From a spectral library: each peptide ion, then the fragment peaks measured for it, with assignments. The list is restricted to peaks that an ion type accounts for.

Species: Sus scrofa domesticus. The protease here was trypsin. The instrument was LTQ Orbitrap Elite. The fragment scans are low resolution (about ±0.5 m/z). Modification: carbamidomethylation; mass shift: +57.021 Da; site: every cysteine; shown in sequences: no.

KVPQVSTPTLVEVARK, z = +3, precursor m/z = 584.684
473.3  39 y(4)
509.2  778 y(14)+++
542.1  109 y(15)+++
567.0  89 b(11)-H2O++
575.6  122 b(11)++
602.4  34 y(5)
763.2  999 y(14)++
812.7  103 y(15)++
Estimated probability: 0.95

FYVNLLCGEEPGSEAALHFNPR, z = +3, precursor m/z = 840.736
637.5  119 b(5)
648.6  381 y(12)++
670.5  80 y(5)
713.0  113 y(13)++
733.3  99 b(6)-NH3
750.3  105 b(6)
751.2  65 b(6) isotope
777.4  162 y(14)++
806.2  574 y(15)++
886.2  999 y(16)++
942.8  829 y(17)++
999.0  133 y(18)++
1056.4  573 y(19)++
1105.8  206 y(20)++
Estimated probability: 0.99